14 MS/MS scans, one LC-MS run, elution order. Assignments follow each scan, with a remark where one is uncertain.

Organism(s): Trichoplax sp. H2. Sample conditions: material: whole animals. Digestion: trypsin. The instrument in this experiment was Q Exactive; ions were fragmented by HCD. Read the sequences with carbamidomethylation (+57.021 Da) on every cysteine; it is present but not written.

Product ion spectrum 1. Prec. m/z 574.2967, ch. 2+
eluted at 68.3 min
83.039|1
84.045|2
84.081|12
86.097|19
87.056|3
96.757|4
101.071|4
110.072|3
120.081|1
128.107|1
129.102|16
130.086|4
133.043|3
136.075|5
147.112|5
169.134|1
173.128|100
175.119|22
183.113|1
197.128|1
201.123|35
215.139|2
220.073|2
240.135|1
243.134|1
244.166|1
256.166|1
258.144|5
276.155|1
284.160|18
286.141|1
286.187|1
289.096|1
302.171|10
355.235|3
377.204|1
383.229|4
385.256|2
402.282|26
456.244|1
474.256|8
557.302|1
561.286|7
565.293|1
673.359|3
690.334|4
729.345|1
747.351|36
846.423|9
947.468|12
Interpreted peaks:
y1 +K	147.112
y2 +E	276.155
y3 +T	377.204
y4 +P	474.256
y5 +S	561.286
y6 +E	690.334
y7 +G	747.351
y8 +V	846.423
y9 +T	947.468
b2 +SI	201.123
b3 +T	302.171
y1-18	129.102
y1-17	130.086
y2-18	258.144
y4-18	456.244
y7-18	729.345
b2-18	183.113
b3-18	284.160
b4-18	383.229
a2	173.128
precursor-18^2	565.293
IT-18 internal	197.128
IT internal	215.139
VGE internal	286.141
immonium E-18	84.045
immonium K-17	84.081
immonium L/I	86.097
Peptide: SITVGESPTEK (0.99)
Backbone bonds with an ion: 9 of 10; From protein: C-1-tetrahydrofolate synthase, cytoplasmic (TRIADDRAFT_49681, B3RLI4); Position in protein: 501-511

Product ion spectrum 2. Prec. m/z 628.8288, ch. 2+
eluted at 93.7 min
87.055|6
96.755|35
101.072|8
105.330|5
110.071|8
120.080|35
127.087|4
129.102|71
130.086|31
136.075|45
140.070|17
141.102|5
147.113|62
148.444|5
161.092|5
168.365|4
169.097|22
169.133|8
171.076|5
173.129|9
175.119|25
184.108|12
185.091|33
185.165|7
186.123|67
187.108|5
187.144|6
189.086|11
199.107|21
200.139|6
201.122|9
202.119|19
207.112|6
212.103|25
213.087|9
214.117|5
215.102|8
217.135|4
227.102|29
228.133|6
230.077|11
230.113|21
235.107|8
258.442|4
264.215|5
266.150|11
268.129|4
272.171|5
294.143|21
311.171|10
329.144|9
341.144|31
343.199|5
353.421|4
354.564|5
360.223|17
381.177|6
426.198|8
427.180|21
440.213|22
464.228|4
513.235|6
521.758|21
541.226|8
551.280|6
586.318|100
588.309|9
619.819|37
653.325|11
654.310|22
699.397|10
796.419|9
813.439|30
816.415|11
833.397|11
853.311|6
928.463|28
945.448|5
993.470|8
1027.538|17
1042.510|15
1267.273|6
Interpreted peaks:
y1 +K	147.113
y3 +NV	360.223
y5 +PE	586.318
y6 +L	699.397
y7 +N	813.439
y8 +D	928.463
y9 +V	1027.538
b2 +QT	230.113
y1-18	129.102
y1-17	130.086
y3-17	343.199
y7-17	796.419
b2-18	212.103
b2-17	213.087
b3-18	311.171
b4-18	426.198
b4-17	427.180
b5-17	541.226
b6-18	653.325
b6-17	654.310
b9-18	993.470
a1	101.072
a2	202.119
precursor-18^2	619.819
VDN internal	329.144
PEN internal	341.144
DNLP internal	440.213
immonium N	87.055
Peptide: QTVDNLPENVK (0.99)
Backbone bonds with an ion: 7 of 10; From protein: UDP-glucuronosyltransferase (TRIADDRAFT_22929, B3RST8); Position in protein: 218-228

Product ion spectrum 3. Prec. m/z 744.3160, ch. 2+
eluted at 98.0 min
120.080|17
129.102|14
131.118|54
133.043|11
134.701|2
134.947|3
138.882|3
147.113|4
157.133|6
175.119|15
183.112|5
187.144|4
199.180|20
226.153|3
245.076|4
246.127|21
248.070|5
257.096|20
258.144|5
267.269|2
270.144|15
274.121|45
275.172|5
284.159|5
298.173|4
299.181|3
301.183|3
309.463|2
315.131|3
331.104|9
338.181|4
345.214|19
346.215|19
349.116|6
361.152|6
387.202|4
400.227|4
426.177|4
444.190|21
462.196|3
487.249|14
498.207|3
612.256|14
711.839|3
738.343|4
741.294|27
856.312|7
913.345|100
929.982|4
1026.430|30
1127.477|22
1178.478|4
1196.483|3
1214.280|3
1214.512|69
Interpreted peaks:
y1 +R	175.119
y2 +Y	338.181
y3 +C	498.207
y4 +N	612.256
y5 +E	741.294
y6 +D	856.312
y7 +G	913.345
y8 +L	1026.430
y9 +T	1127.477
y10 +S	1214.512
b2 +LC	274.121
b3 +S	361.152
b4 +T	462.196
y10-18	1196.483
b4-18	444.190
a2	246.127
DE internal	245.076
CS internal	248.070
CST-18 internal	331.104
CST internal	349.116
immonium C(cam)	133.043
Peptide: LCSTLGDENCYR (0.99)
Backbone bonds with an ion: 10 of 11; From protein: TOG domain-containing protein (TRIADDRAFT_58366, B3S1W8); Position in protein: 924-935

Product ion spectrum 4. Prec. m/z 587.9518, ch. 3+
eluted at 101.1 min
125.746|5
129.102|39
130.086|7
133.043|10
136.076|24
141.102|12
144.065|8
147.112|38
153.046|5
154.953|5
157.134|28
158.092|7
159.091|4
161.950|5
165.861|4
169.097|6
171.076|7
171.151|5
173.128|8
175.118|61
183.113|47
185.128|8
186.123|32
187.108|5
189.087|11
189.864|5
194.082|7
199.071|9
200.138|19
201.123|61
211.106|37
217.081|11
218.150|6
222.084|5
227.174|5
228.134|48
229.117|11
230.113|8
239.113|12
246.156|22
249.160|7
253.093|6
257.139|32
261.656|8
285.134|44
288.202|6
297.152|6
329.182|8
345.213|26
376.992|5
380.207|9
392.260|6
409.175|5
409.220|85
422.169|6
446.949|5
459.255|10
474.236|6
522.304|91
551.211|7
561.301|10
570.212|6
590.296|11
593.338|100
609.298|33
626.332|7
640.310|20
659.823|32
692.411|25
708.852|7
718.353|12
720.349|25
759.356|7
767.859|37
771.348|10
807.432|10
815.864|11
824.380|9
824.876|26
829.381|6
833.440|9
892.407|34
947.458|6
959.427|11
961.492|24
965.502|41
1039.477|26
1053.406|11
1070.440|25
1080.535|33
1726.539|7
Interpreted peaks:
y1 +R	175.118
y2 +A	246.156
y3 +Y	409.220
y4 +I	522.304
y4^2	261.656
y5 +A	593.338
y6 +V	692.411
y7 +D	807.432
y9 +GT	965.502
y10 +D	1080.535
y11^2 +H	609.298
y12^2 +T	659.823
y14^2 +SE	767.859
y15^2 +N	824.876
b2 +LN	228.134
b10	1070.440
y1-17	158.092
y14-17^2	759.356
y15-18^2	815.864
b2-17	211.106
b3-18	297.152
b10-17	1053.406
a2	200.138
AI-28 internal	157.134
AI internal	185.128
SE-28 internal	189.087
SE-18 internal	199.071
SE internal	217.081
TH internal	239.113
HD internal	253.093
immonium Y	136.076
Peptide: LNSETHDGTDVAIYAR (0.99)
Backbone bonds with an ion: 13 of 15; From protein: Alkaline phosphatase (TRIADDRAFT_22012, B3RR73); Position in protein: 409-424
Probably co-isolated: HFILDECDK [z=2] - y1 147.112, b2 285.134, y3 422.169, y4 551.211, b5 626.332, y7 892.407, y8 1039.477

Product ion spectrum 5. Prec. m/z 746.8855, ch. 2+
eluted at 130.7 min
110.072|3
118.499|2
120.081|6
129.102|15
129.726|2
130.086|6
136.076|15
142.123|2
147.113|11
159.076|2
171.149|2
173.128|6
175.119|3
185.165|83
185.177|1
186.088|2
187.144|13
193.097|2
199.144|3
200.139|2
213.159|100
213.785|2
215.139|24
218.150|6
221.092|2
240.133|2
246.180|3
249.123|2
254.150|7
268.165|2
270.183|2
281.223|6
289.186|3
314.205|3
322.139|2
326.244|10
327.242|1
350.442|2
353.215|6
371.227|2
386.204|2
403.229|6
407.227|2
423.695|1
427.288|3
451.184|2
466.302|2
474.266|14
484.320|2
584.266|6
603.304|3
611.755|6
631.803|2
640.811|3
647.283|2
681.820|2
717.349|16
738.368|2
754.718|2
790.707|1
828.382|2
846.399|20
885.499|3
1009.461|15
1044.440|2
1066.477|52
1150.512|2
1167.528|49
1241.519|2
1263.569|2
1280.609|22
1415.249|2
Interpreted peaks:
y1 +K	147.113
y2 +A	218.150
y3 +A	289.186
y4 +N	403.229
y5 +A	474.266
y6 +E	603.304
y7 +N	717.349
y8 +E	846.399
y8^2	423.695
y9 +Y	1009.461
y10 +G	1066.477
y11 +T	1167.528
y11^2	584.266
y12 +I	1280.609
y12^2	640.811
b2 +IV	213.159
b3 +I	326.244
b4 +T	427.288
b5 +G	484.320
y1-18	129.102
y1-17	130.086
y2-18	200.139
y4-17	386.204
y8-18	828.382
y11-17	1150.512
y12-17	1263.569
y12-18^2	631.803
y13-17^2	681.820
b5-18	466.302
a2	185.165
precursor-17^2	738.368
TG internal	159.076
AN internal	186.088
IT-28 internal	187.144
GY-28 internal	193.097
IT internal	215.139
GY internal	221.092
VIT internal	314.205
TGY internal	322.139
VITG internal	371.227
TGYE internal	451.184
immonium Y	136.076
Peptide: IVITGYENEANAAK (0.99)
Backbone bonds with an ion: 12 of 13; From protein: K Homology domain-containing protein (TRIADDRAFT_26766, B3S083); Position in protein: 1059-1072

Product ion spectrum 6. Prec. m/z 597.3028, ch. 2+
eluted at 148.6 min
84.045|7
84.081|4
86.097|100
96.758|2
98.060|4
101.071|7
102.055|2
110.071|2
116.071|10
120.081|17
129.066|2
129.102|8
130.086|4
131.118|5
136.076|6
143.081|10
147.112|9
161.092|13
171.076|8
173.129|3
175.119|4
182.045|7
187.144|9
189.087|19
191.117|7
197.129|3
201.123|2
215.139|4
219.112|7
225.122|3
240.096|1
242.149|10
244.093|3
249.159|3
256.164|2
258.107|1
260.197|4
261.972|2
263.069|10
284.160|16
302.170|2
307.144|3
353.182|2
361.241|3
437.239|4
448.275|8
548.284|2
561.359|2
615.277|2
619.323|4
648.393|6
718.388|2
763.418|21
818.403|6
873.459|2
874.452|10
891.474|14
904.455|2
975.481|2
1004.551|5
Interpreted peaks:
y1 +K	147.112
y2 +C	307.144
y5 +GAL	548.284
y6 +A	619.323
y7 +V	718.388
y9 +GE	904.455
y10 +A	975.481
b2 +FA	219.112
y1-18	129.102
y1-17	130.086
a2	191.117
AGE-18 internal	240.096
GAL internal	242.149
AGE internal	258.107
immonium E-18	84.045
immonium K-17	84.081
immonium L/I	86.097
immonium E	102.055
immonium F	120.081
Peptide: FAAGEVAGALCK (0.99)
Backbone bonds with an ion: 7 of 11; From protein: Dynein axonemal assembly factor 5 TPR repeats domain-containing protein (TRIADDRAFT_51538, B3RJP4); Position in protein: 100-111
Probably co-isolated: STIQDSLSTLK [z=2] - b2 189.087, y2 260.197, b3 302.170, y3 361.241, y4 448.275, y5 561.359, y6 648.393, y7 763.418, y8 891.474

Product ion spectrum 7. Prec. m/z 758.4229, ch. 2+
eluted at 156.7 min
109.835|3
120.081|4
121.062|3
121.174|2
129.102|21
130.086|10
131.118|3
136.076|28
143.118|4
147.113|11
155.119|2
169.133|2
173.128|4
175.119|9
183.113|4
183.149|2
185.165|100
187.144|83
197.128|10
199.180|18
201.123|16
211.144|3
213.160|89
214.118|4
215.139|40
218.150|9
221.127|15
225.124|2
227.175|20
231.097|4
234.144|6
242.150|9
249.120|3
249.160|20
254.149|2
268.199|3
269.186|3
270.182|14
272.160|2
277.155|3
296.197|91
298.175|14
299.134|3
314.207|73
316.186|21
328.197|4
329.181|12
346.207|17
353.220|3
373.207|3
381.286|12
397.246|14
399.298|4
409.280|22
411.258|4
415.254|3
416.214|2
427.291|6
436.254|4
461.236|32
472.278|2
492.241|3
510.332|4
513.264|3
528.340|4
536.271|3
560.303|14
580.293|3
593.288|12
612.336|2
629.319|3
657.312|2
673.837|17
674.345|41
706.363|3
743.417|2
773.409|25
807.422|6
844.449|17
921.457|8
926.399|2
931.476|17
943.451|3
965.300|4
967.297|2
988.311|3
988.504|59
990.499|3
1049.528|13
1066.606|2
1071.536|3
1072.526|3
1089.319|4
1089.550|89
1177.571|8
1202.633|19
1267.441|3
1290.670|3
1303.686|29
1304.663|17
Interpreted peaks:
y1 +K	147.113
y2 +A	218.150
y3 +Q	346.207
y4 +D	461.236
y5 +V	560.303
y6 +N	674.345
y7 +V	773.409
y8 +A	844.449
y9 +S	931.476
y10 +G	988.504
y11 +T	1089.550
y12 +I	1202.633
y13 +T	1303.686
b2 +IV	213.160
b3 +T	314.207
b4 +I	427.291
b5 +T	528.340
y1-18	129.102
y1-17	130.086
y2-17	201.123
y3-18	328.197
y3-17	329.181
y6-17	657.312
y11-18	1071.536
y11-17	1072.526
y11-18^2	536.271
b3-18	296.197
b4-18	409.280
b5-18	510.332
a2	185.165
a4	399.298
TI-28 internal	187.144
TI-18 internal	197.128
VN internal	214.118
TI internal	215.139
ITG-18 internal	254.149
ITG internal	272.160
TIT-18 internal	298.175
TIT internal	316.186
TITG internal	373.207
VTIT internal	415.254
Peptide: IVTITGSAVNVDQAK (0.99)
Backbone bonds with an ion: 13 of 14; From protein: K Homology domain-containing protein (TRIADDRAFT_53440, B3RP85); Position in protein: 159-173

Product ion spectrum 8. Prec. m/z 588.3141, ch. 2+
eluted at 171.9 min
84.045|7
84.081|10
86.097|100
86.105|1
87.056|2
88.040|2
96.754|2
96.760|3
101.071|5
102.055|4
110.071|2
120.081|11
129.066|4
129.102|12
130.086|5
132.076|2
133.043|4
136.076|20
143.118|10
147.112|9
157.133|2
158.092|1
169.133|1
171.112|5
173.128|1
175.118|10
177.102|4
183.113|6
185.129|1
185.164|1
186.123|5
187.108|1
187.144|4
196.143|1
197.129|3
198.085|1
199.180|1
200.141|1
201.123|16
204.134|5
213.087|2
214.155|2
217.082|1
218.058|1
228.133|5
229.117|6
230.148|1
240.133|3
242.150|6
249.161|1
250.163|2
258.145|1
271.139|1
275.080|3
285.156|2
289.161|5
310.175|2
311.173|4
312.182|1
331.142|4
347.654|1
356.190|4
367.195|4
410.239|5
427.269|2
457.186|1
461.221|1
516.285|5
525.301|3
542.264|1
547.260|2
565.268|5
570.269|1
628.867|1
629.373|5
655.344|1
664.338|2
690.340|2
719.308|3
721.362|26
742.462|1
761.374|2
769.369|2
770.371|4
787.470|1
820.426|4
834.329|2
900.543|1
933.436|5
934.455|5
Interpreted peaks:
y1 +R	175.118
y2 +N	289.161
y4 +FE	565.268
y5 +V	664.338
y6 +G	721.362
y7 +V	820.426
b2 +AG	129.066
b3 +L	242.150
b4 +N	356.190
y1-17	158.092
y4-18	547.260
a2	101.071
a3	214.155
GL-28 internal	143.118
GL internal	171.112
LN internal	228.133
NVG internal	271.139
GLN internal	285.156
immonium E-18	84.045
immonium L/I	86.097
immonium N	87.056
immonium E	102.055
immonium F	120.081
Peptide: AGLNVGVFENR (0.99)
Backbone bonds with an ion: 8 of 10; From protein: Pyridine nucleotide-disulfide oxidoreductase domain-containing protein 2 (TRIADDRAFT_33061, B3SBY0); Position in protein: 61-71

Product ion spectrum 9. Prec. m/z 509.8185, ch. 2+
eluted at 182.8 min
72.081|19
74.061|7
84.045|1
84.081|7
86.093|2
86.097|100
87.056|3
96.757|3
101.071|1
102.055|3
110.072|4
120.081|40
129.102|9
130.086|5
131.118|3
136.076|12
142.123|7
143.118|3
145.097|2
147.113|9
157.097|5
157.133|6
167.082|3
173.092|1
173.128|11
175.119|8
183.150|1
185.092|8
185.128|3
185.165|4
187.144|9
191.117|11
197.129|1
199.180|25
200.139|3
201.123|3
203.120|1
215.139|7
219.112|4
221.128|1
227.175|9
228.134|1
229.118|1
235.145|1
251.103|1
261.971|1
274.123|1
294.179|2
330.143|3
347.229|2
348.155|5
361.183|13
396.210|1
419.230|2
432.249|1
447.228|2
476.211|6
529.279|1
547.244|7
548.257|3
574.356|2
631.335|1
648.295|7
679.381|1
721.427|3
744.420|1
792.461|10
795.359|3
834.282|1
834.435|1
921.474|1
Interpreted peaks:
y1 +K	147.113
y3 +TV	347.229
y5 +VQ	574.356
y6 +F	721.427
y7 +A	792.461
b2 +LL	227.175
y1-18	129.102
y1-17	130.086
a2	199.180
LA-28 internal	157.133
TV-28 internal	173.128
LA internal	185.128
AF-28 internal	191.117
VQ-28 internal	200.139
TV internal	201.123
AF internal	219.112
VQ internal	228.134
immonium V	72.081
immonium T	74.061
immonium Q-17	84.045
immonium K-17	84.081
immonium L/I	86.097
immonium Q	101.071
immonium F	120.081
Peptide: LLAFVQTVK (0.95)
Backbone bonds with an ion: 5 of 8; From protein: Syntaxin-binding protein 4 (TRIADDRAFT_64242, B3S767); Position in protein: 870-878
Probably co-isolated: ITPSYVAFTADGER [z=3] - y1 175.119, b2 215.139, y3 361.183, y4 476.211, y5 547.244, y6 648.295, y7 795.359

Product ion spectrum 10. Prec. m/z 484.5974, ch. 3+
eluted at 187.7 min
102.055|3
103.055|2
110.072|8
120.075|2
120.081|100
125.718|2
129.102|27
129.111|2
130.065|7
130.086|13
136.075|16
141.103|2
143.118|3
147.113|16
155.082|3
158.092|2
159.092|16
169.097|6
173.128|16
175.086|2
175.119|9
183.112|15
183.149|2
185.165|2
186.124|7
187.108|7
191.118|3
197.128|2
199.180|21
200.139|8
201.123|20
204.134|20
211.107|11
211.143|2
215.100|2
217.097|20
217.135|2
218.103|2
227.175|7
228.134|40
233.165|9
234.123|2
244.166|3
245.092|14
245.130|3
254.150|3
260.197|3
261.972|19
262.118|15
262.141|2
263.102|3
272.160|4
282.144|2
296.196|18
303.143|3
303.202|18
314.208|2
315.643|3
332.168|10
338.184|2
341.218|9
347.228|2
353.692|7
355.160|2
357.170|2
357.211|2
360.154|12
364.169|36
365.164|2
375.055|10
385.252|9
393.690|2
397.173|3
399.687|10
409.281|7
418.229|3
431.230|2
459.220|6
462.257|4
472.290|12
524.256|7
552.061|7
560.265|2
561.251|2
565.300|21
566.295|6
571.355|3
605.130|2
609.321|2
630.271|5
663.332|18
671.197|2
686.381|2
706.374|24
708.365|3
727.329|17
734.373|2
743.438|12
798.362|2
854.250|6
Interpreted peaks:
y1 +R	175.119
y6	630.271
y6^2	315.643
y7 +P	727.329
y7^2	364.169
y8 +A	798.362
y8^2	399.687
b2 +LN	228.134
b3 +L	341.218
y1-17	158.092
y7-64	663.332
y7-64^2	332.168
y8-64	734.373
b2-17	211.107
a2	200.139
immonium H	110.072
Peptide: LNLLSLAPGGHM[Oxidation]GR (0.90)
Backbone bonds with an ion: 6 of 13; From protein: Large ribosomal subunit protein uL4 C-terminal domain-containing protein (TRIADDRAFT_63312, B3RZ62); Position in protein: 212-225

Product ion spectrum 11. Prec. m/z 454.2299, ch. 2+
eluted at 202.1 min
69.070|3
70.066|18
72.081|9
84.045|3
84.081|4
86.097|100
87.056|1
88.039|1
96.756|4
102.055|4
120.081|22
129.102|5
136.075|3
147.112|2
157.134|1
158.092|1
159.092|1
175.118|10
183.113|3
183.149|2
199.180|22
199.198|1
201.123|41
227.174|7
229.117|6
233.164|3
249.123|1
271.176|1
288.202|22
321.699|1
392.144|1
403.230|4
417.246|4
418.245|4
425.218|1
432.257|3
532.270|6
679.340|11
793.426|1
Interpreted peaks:
y1 +R	175.118
y2 +I	288.202
y3 +D	403.230
y4 +E	532.270
y5 +F	679.340
b2 +DL	229.117
y1-17	158.092
y2-17	271.176
a1	88.039
a2	201.123
FED internal	392.144
immonium E-18	84.045
immonium L/I	86.097
immonium E	102.055
immonium F	120.081
Peptide: DLFEDIR (0.99)
Backbone bonds with an ion: 5 of 6; From protein: Uncharacterized protein (TRIADDRAFT_18691, B3RLI5); Position in protein: 275-281

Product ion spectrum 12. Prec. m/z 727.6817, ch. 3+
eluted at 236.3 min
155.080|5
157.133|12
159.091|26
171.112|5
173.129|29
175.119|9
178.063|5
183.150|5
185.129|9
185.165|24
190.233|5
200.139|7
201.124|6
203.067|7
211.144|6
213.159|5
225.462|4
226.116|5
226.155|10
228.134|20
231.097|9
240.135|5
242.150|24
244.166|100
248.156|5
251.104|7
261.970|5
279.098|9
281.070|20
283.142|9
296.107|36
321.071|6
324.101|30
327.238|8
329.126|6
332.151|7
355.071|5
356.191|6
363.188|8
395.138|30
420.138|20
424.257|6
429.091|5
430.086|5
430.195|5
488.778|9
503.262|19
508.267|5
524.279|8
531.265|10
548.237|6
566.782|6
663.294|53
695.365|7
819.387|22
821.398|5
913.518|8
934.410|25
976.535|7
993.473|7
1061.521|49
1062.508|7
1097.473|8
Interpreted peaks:
y2 +PK	244.166
y4 +CV	503.262
y5 +C	663.294
y5^2	332.151
y7 +GV	819.387
y8 +D	934.410
y9 +Y	1097.473
b2 +IA	185.129
b3 +G	242.150
y2-18	226.155
b8-17	695.365
a2	157.133
GLG internal	228.134
AGIN internal	356.191
VCC internal	420.138
Peptide: IAGINSVGLGSDYDGVCCVPK (0.90)
Backbone bonds with an ion: 8 of 20; From protein: Dipeptidase (TRIADDRAFT_37552, B3RVF5); Position in protein: 278-298

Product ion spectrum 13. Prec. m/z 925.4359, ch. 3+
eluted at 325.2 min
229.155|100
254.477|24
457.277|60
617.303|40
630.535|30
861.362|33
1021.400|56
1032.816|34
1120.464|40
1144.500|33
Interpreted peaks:
y4	457.277
y5 +C	617.303
y7 +DE	861.362
y8 +C	1021.400
y9 +V	1120.464
y2-17	229.155
Peptide: TIPLGPGQFQMINQEVCDECPNVK (0.60) or other (0.40)

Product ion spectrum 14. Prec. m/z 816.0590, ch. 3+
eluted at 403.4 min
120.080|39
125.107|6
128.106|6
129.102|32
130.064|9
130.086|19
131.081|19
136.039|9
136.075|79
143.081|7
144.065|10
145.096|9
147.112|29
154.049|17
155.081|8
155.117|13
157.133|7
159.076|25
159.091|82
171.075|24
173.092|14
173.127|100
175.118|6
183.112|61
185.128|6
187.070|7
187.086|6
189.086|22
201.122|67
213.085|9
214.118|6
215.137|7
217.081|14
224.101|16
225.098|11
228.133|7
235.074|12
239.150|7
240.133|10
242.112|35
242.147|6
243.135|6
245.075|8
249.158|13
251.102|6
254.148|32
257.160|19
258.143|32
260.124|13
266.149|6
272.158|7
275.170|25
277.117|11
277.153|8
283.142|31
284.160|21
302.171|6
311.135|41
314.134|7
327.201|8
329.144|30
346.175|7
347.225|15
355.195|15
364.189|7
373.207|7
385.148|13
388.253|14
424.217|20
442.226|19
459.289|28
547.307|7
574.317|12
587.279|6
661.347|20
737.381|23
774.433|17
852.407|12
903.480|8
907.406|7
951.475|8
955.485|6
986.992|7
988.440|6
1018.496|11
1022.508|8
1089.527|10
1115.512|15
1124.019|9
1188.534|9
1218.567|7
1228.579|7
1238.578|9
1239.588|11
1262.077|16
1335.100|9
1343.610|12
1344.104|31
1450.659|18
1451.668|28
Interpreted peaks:
y1 +K	147.112
y3 +SL	347.225
y5 +AE	547.307
y6 +N	661.347
y7 +L	774.433
y8 +E	903.480
y9 +D	1018.496
y10 +A	1089.527
y11 +E	1218.567
y17^2	986.992
y18^2 +A	1022.508
b2 +DT	217.081
b9	1115.512
b10 +L	1228.579
y1-18	129.102
y1-17	130.086
b3-18	385.148
a2	189.086
immonium W	159.091
Peptide: DTWANLREELEADELNAESLK (0.99)
Backbone bonds with an ion: 13 of 20; From protein: Choline/carnitine acyltransferase domain-containing protein (TRIADDRAFT_50581, B3S2C0); Position in protein: 187-207